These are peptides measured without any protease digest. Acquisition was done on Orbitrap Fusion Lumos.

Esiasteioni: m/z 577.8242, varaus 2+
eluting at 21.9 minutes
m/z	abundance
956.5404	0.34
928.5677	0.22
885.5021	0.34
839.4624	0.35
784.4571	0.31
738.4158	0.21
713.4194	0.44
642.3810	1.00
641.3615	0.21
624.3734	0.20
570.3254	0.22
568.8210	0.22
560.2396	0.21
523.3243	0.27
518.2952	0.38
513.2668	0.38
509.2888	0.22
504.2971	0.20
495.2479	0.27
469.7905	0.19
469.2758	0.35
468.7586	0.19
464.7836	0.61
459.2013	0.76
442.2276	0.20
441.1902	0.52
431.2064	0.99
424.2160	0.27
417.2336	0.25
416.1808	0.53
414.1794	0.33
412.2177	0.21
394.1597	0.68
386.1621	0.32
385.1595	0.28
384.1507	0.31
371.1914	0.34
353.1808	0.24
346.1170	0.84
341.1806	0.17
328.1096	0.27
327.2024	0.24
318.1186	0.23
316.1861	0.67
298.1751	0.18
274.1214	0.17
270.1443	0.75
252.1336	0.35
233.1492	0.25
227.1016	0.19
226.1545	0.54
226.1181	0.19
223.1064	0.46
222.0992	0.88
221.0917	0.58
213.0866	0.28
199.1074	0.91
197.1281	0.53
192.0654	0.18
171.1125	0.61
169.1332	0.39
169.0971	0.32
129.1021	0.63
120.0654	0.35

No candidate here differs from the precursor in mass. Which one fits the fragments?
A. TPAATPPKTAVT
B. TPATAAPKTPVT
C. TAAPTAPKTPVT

Candidate B.

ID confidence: 99%
Peaks accounted for: y1 = 120.0654 | internal PA = 169.0971 | internal PV-CO = 169.1332 | a2 = 171.1125 | internal PV = 197.1281 | b2 = 199.1074 | internal PK = 226.1545 | b3-H2O = 252.1336 | b3 = 270.1443 | y3-H2O = 298.1751 | y3 = 316.1861 | internal PKT = 327.2024 | internal PATA = 341.1806 | b4-H2O = 353.1808 | b4 = 371.1914 | internal PATAA = 412.2177 | y4 = 417.2336 | b5-H2O = 424.2160 | b5 = 442.2276 | b10²⁺ = 468.7586 | b11-H2O²⁺ = 509.2888 | b6 = 513.2668 | b11²⁺ = 518.2952 | internal PKTPV = 523.3243 | precursor-H2O²⁺ = 568.8210 | y6-H2O = 624.3734 | y6 = 642.3810 | y7 = 713.4194 | b8 = 738.4158 | y8 = 784.4571 | b9 = 839.4624 | y9 = 885.5021 | y10 = 956.5404